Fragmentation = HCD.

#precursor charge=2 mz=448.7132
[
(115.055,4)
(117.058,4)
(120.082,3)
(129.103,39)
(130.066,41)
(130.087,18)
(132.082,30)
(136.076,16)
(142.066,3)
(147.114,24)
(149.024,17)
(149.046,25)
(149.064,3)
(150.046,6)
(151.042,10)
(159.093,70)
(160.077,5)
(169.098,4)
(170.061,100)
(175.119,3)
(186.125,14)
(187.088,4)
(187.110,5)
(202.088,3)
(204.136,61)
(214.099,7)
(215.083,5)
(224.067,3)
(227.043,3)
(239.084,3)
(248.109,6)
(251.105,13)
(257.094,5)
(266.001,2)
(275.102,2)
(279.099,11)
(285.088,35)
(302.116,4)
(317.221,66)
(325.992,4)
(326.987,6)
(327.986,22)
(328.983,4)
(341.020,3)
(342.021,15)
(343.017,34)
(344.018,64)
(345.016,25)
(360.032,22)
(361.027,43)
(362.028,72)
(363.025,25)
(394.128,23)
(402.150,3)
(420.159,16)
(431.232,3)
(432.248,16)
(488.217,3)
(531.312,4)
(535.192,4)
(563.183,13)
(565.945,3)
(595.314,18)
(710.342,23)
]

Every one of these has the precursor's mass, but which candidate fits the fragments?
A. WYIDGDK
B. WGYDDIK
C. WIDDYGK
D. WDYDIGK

D (WDYDIGK).

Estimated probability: 99%
Peak assignments: 147.114: y(1), 204.136: y(2), 317.221: y(3), 432.248: y(4), 595.314: y(5), 710.342: y(6), 302.116: b(2), 129.103: y(1)-H2O, 130.087: y(1)-NH3, 186.125: y(2)-H2O, 187.110: y(2)-NH3, 394.128: internal-DYD, 136.076: Imm-Y, 159.093: Imm-W